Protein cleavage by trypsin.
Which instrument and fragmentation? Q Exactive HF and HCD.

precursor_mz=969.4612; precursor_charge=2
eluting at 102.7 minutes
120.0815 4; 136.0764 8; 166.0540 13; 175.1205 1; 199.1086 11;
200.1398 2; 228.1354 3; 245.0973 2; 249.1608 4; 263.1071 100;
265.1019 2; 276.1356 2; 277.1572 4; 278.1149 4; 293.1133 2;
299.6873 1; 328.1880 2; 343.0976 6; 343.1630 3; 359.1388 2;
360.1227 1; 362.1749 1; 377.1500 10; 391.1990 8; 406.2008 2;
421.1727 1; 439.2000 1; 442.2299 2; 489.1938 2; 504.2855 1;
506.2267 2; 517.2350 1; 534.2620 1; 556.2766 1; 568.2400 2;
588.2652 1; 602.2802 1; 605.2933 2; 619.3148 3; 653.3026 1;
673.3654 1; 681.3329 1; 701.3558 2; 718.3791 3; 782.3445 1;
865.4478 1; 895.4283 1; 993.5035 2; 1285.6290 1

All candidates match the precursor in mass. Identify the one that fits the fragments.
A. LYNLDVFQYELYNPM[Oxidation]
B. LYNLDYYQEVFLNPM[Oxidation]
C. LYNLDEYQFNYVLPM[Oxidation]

A, that is, LYNLDVFQYELYNPM[Oxidation].

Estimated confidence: confident
Explained peaks: 120.08 = imm(F) | 136.08 = imm(Y) | 166.05 = y(1)+ | 199.11 = y(2)-CH4SO+ | 200.14 = int(NL-CO) | 228.14 = int(NL) | 245.10 = y(2)-H2O+ | 249.16 = a(2)+ | 263.11 = y(2)+ | 276.14 = int(FQ) | 277.16 = b(2)+ | 278.11 = int(YN) | 293.11 = int(YE) | 328.19 = int(LDV) | 343.16 = int(NLD) | 359.14 = y(3)-H2O+ | 360.12 = y(3)-NH3+ | 362.17 = int(DVF) | 377.15 = y(3)+ | 391.20 = b(3)+ | 406.20 = int(YEL) | 421.17 = int(QYE) | 439.20 = int(FQY) | 442.23 = int(NLDV) | 504.29 = b(4)+ | 506.23 = int(YNLD) | 534.26 = int(QYEL) | 568.24 = int(FQYE) | 602.28 = b(5)-NH3+ | 619.31 = b(5)+ | 653.30 = y(5)+ | 701.36 = b(6)-NH3+ | 718.38 = b(6)+ | 782.34 = y(6)+ | 865.45 = b(7)+ | 993.50 = b(8)+ | 1285.63 = b(10)+